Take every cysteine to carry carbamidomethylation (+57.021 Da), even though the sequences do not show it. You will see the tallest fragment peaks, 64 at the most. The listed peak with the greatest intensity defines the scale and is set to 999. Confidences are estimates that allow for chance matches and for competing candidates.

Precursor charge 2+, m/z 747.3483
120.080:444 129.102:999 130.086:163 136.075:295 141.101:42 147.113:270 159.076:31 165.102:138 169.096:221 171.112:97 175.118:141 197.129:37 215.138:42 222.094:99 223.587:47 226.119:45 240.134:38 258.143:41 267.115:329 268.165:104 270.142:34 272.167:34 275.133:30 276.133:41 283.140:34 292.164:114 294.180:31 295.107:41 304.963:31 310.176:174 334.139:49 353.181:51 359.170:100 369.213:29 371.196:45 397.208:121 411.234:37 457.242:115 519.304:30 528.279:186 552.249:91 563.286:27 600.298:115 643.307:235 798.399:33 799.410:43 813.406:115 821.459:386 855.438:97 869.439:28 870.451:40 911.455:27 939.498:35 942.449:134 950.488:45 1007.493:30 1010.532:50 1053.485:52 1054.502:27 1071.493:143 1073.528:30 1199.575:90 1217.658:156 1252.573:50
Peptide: MYKEEGLN[Deamidated]AFYK [very high]
Mods: deamidation on N8
Formula: C69H100N14O21S
Calculated monoisotopic mass: 1492.6908 Da
Precursor error: -5.9 ppm
Explained intensity: 62%
Bond coverage: 9 of 11
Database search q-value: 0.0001
Order not fixed by the main ion series: M1-Y2, G6-L7
Fragment annotation: 120.080 [immonium F], 129.102 [y1-H2O], 130.086 [y1-NH3], 136.075 [immonium Y], 147.113 [y1], 171.112 [int. GL], 240.134 [int. KE-H2O], 258.143 [int. KE], 267.115 [a2], 292.164 [y2-H2O], 295.107 [b2], 310.176 [y2], 334.139 [int. N[Deamidated]AF], 457.242 [y3], 528.279 [y4], 552.249 [b4], 600.298 [y10 2+], 643.307 [y5], 813.406 [y7], 942.449 [y8], 1053.485 [y9-H2O], 1071.493 [y9], 1199.575 [y10]

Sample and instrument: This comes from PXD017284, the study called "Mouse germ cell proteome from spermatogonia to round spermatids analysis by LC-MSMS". Material from Mus musculus was analysed. Conditions of this sample: material: male germ cells; fraction: fraction 2. Digested with trypsin. Acquisition details: instrument Q Exactive HF, fragmentation HCD.